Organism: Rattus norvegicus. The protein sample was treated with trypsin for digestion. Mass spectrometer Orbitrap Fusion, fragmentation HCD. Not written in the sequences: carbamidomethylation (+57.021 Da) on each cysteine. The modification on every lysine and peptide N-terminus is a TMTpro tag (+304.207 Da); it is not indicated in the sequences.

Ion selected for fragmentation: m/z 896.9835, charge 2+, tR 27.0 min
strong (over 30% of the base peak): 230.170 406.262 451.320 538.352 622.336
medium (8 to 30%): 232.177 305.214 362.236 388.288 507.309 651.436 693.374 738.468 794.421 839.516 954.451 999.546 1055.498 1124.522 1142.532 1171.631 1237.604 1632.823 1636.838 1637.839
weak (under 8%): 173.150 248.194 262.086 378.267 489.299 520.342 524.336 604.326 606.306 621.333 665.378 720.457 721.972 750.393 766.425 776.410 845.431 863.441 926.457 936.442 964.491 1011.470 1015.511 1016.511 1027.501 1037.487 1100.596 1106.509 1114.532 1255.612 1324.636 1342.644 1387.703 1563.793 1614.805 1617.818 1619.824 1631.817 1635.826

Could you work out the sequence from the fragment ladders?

Converting the precursor at m/z 896.9835 (2+) to neutral mass gives 1791.952 Da.

In the y series, reading runs from the C-terminus and begins at water plus a proton (19.018):
y1 451.320: +432.302 = K(+304.21)
y2 538.352: +87.032 = S
y3 651.436: +113.084 = L/I
y4 738.468: +87.032 = S
y5 839.516: +101.048 = T
y6 999.546: +160.030 = C(+57.02)
y7 1100.596: +101.050 = T
y8 1171.631: +71.035 = A
y10 1387.703: +216.072 = a mass that would fit D + T, or E + S
From the last y ion to the whole peptide (MH+): 405.26 = T with the terminal +304.21

b series from the N-terminal end, starting value H+ (1.007):
b1 406.262: +405.255 = T with the terminal +304.21
b2 507.309: +101.047 = T
b3 622.336: +115.027 = D
b4 693.374: +71.038 = A
b5 794.421: +101.047 = T
b6 954.451: +160.030 = C(+57.02)
b7 1055.498: +101.047 = T
b8 1142.532: +87.034 = S
b9 1255.612: +113.080 = L/I
b10 1342.644: +87.032 = S
From: last b ion; to: whole peptide (MH+ - H2O); difference: 432.31 = K(+304.21)

The peptide in the match is TTDATCTSLSK, at 1791.953 Da by calculation. Caveat: nothing in these steps tells L from I.

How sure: 0.99
Peak annotations: 451.320 is y1; 538.352 is y2; 651.436 is y3; 738.468 is y4; 839.516 is y5; 999.546 is y6; 1100.596 is y7; 1171.631 is y8; 1387.703 is y10; 406.262 is b1; 507.309 is b2; 622.336 is b3; 693.374 is b4; 794.421 is b5; 954.451 is b6; 1055.498 is b7; 1142.532 is b8; 1255.612 is b9; 1342.644 is b10; 520.342 is y2-H2O; 720.457 is y4-H2O; 489.299 is b2-H2O; 604.326 is b3-H2O; 776.410 is b5-H2O; 936.442 is b6-H2O; 1037.487 is b7-H2O; 1124.522 is b8-H2O; 1237.604 is b9-H2O; 1324.636 is b10-H2O; 378.267 is a1; 665.378 is a4; 766.425 is a5; 926.457 is a6; 1027.501 is a7; 1114.532 is a8; 262.086 is int. TC; 305.214 is tag ion